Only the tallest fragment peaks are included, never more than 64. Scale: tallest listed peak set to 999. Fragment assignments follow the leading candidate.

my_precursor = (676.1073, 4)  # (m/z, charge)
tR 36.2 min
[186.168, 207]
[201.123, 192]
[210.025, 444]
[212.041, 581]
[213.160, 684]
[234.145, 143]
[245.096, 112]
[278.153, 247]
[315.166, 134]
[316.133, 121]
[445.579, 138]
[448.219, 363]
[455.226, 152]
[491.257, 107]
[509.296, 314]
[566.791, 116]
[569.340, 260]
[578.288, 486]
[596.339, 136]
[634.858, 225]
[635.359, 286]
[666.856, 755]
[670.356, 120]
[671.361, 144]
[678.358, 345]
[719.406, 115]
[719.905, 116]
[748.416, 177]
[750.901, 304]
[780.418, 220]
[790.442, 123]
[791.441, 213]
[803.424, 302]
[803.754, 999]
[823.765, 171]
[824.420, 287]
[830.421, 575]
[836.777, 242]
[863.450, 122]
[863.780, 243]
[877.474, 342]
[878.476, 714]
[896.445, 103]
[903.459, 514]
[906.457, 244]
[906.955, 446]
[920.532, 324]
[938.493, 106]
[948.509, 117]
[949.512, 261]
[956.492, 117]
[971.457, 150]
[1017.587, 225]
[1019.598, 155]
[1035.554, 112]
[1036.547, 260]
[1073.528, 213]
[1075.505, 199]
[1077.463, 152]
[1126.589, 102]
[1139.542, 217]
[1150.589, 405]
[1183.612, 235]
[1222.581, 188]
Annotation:
- y2+, 234.15
- y10+, 1019.60
- y25+++, 830.42
- y26+++, 863.45
- b2+, 213.16
- b5+, 569.34
- b9+, 938.49
- b11+, 1126.59
- b12+, 1183.61
- b20+++, 678.36
- y13-H2O++, 666.86
- y15-H2O++, 750.90
- y26+++ isotope, 863.78
Rank 1: IVAERPGTNSTGPAPM[Dioxidation]APPRAPGPLSK (uncertain, 40%)

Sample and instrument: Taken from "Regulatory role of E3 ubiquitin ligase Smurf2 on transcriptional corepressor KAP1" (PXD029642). Sampled organism(s): Homo sapiens. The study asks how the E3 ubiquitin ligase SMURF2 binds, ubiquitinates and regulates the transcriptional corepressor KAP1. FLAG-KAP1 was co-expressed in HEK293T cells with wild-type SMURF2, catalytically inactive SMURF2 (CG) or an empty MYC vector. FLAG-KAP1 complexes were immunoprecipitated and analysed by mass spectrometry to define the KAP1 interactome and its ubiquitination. Recorded for this sample: strain: HEK293T; material: cells; genotype: FLAG-KAP1 overexpression. The digestion used trypsin. MS2 spectra: HCD, acquired on Q Exactive.